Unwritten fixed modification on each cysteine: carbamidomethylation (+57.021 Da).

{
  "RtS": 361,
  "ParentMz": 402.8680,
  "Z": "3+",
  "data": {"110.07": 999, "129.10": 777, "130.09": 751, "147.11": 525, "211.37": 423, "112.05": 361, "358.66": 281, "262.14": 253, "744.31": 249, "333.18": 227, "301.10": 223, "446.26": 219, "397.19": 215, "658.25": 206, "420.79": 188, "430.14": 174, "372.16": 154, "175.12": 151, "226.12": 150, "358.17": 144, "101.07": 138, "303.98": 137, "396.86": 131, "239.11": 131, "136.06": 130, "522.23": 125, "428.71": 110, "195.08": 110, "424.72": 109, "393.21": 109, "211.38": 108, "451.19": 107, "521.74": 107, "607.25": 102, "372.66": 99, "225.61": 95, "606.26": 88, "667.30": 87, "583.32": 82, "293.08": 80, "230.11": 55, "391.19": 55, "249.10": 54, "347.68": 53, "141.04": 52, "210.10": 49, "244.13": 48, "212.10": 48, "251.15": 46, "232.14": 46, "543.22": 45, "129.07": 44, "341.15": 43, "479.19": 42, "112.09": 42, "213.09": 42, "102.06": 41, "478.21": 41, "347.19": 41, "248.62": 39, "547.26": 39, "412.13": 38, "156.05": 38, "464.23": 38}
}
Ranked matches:
1) QETHQHLADK 0.90
2) QTEHQHLADK 0.10
Modifications: none
Precursor error: +2.7 ppm
Cleavages seen: 6 of 9
Protein match: Small ribosomal subunit protein uS5m (Mrps5, Q99N87)
Position in protein: 358-367
Protein's organism: Mus musculus
Precursor neutral mass: 1205.582 Da
Stretches of unproven order: Q1-T3, H4-Q5
Assignments (first sequence):
101.07 → a1+
102.06 → immonium E
110.07 → immonium H
129.10 → y1-H2O+
130.09 → y1-NH3+
147.11 → y1+
230.11 → a2+
239.11 → TH internal
244.13 → y2-H2O+
251.15 → HL internal
262.14 → y2+
333.18 → y3+
341.15 → b3-H2O+
347.19 → y6-H2O++
347.68 → y6-NH3++
372.16 → b6-H2O++
372.66 → b6-NH3++
396.86 → precursor-H2O+++
397.19 → precursor-NH3+++
424.72 → y7++
428.71 → b7-H2O++
446.26 → y4+
464.23 → b8-H2O++
478.21 → b4-H2O+
479.19 → b4-NH3+
521.74 → b9-H2O++
522.23 → b9-NH3++
583.32 → y5+
606.26 → b5-H2O+
607.25 → b5-NH3+
744.31 → b6-NH3+

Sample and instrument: Material from Mus musculus was analysed. enzyme=trypsin. The method of fragmentation was HCD.